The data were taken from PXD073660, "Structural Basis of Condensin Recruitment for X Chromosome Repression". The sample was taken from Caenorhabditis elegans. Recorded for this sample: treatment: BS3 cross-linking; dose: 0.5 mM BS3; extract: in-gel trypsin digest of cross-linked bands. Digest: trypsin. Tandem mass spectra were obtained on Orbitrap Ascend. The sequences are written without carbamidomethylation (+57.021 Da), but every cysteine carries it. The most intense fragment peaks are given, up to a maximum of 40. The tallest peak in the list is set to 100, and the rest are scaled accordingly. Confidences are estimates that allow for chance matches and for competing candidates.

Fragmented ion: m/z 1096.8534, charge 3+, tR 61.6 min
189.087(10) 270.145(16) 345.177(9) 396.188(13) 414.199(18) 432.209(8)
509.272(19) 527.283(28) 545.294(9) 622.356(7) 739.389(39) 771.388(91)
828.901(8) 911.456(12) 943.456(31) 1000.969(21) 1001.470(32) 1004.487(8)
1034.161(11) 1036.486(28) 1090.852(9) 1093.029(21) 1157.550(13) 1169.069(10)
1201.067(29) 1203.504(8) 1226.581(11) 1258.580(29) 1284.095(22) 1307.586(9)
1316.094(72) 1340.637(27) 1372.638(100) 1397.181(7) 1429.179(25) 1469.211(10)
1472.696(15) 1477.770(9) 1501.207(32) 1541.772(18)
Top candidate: STVGSILDDSELADTQDPSTNRAM[+15.9949]IFFWR
Estimated probability: 0.98
Other possibilities: nothing close
Modified residues: oxidation on M24
Precursor mass error: -0.6 ppm
Explained intensity: 95%
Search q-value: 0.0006
Protein's organism: Caenorhabditis elegans
Observed mass: 3287.538 Da
Assignments:
1372.638 → y23 2+
771.388 → y12 2+
1316.094 → y22 2+
739.389 → y12-CH4SO 2+
1501.207 → y26 2+
1001.470 → y16 2+ iso1
943.456 → y15 2+
1201.067 → y20 2+
1258.580 → y21 2+
527.283 → b6-H2O
1036.486 → y17 2+
1340.637 → y23-CH4SO 2+
1429.179 → y24 2+
1284.095 → y22-CH4SO 2+
1000.969 → y16 2+
1093.029 → y18 2+
1541.772 → y12
414.199 → b5-H2O
270.145 → b3-H2O
1472.696 → y25 2+
1157.550 → y19 2+
911.456 → y15-CH4SO 2+
1226.581 → y21-CH4SO 2+
1034.161 → y27 3+
1169.069 → y20-CH4SO 2+
189.087 → b2
1469.211 → y26-CH4SO 2+
345.177 → b4
1307.586 → y22-NH3 2+
1477.770 → y12-CH4SO
545.294 → b6
1090.852 → prec-H2O 3+
432.209 → b5
828.901 → y13 2+
1004.487 → y17-CH4SO 2+
1397.181 → y24-CH4SO 2+